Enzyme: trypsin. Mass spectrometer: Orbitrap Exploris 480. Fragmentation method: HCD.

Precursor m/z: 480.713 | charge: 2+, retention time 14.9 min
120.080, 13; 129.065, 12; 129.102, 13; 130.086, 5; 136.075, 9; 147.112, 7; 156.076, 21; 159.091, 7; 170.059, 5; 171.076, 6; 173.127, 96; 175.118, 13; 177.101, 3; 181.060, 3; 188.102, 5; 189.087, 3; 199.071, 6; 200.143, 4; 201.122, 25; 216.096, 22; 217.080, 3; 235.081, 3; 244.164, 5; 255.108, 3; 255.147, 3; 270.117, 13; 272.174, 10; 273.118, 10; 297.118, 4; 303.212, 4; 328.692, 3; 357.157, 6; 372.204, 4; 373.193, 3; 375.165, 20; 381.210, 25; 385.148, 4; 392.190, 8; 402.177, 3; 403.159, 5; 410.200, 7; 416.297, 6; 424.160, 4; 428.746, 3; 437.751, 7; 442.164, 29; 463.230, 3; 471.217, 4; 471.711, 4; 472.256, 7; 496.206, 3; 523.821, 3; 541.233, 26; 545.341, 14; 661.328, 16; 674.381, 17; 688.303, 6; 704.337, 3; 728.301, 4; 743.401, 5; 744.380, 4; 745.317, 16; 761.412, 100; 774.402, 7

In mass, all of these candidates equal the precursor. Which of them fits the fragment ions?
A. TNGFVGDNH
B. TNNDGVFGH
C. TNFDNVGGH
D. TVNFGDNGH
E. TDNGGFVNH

A: TNGFVGDNH. Looking at matched b and y ions, we get 9 for A, 3 for B, 4 for C, 3 for D and 3 for E.

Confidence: 0.99
Fragment matches: immonium F (120.080), y1 (156.076), a2 (188.102), b2-NH3 (199.071), b2 (216.096), b3-H2O (255.108), y2 (270.117), b3 (273.118), y3 (385.148), b4-H2O (402.177), b4-NH3 (403.159), y4-H2O (424.160), y4 (442.164), p-H2O++ (471.711), y5 (541.233), y6 (688.303), y7-NH3 (728.301), y7 (745.317)